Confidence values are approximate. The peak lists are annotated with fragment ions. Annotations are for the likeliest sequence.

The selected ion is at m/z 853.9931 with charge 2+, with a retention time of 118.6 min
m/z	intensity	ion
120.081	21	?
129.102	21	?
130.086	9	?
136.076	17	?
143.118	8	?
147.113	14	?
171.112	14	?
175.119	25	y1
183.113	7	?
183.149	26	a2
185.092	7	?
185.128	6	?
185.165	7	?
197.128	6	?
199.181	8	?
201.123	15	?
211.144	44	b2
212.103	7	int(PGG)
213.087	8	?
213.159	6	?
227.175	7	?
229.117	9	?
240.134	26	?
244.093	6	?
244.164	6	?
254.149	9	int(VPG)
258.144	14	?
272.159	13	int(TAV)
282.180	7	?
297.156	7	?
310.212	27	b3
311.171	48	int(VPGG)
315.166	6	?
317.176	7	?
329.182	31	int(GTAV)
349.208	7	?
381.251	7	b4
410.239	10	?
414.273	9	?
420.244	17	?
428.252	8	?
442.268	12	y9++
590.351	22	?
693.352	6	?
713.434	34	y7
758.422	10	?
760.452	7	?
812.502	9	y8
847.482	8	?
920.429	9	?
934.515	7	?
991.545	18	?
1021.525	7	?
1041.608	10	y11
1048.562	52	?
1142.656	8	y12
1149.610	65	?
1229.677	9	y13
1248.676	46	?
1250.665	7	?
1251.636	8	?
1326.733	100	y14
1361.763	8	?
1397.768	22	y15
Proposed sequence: PLVAPSTGTAVPGGLTLR - near certain, 99%
PTMs: none
Formula: C76H131N21O23
Monoisotopic mass: 1705.9727 Da
Mass error: -0.6 ppm
Intensity explained: 42%
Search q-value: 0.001
Order not fixed by the main ion series: P1-L2, G8-T9, P12-L17

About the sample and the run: Material from Schistosoma mansoni was analysed. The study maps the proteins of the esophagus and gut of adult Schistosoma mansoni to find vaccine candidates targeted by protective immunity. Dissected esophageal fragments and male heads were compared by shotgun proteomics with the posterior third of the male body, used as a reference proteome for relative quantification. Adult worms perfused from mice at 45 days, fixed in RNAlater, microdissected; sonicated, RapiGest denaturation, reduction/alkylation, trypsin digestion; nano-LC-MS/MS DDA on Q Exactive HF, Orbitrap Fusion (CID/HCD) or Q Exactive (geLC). Recorded for this sample: material: male head; time: adult, 45 days after mouse infection; sex: male. Peptides were generated by digestion with trypsin.